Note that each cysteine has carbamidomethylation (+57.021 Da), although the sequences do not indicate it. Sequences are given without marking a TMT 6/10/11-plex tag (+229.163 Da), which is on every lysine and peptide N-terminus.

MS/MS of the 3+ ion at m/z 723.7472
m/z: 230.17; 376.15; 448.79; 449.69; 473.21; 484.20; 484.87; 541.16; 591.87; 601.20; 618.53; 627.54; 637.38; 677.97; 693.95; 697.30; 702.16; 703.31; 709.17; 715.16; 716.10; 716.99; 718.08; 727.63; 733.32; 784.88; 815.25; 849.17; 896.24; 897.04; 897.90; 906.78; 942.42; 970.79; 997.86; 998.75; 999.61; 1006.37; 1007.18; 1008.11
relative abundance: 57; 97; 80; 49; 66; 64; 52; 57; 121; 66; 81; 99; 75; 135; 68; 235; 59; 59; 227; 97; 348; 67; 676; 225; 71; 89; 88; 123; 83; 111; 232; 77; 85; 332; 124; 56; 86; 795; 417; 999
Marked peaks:
m/z 376.15: y1 +K
m/z 733.32: y2 +K
m/z 896.24: y3 +Y
m/z 448.79: y3++
m/z 484.20: y4++ +A
m/z 541.16: y5++ +N
m/z 591.87: y6++ +T
m/z 627.54: y7++ +A
m/z 677.97: y8++ +T
m/z 727.63: y9++ +V
m/z 784.88: y10++ +D
m/z 849.17: y11++ +Q
m/z 942.42: y12++ +W
m/z 473.21: b2 +GW
m/z 601.20: b3 +Q
m/z 716.10: b4 +D
m/z 815.25: b5 +V
m/z 637.38: b10++
m/z 897.90: b12++ +YK
m/z 716.99: b4 isotope
Putative peptide: GWQDVTATNAYKK
Posterior probability: 99%
PTMs: only the fixed ones | Theoretical neutral mass: 2168.2198 Da | Precursor mass error: -0.0 ppm | Share of listed intensity explained: 33% | Backbone bonds with an ion: 12 of 12 | Species: Mus musculus | Neutral mass: 2168.220 Da

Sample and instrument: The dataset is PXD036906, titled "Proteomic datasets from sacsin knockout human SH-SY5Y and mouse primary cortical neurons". organism=Mus musculus. Proteins were subjected to digestion with trypsin. Ions fragmented via CID. Fragment masses are of low resolution, good to about 0.5 m/z.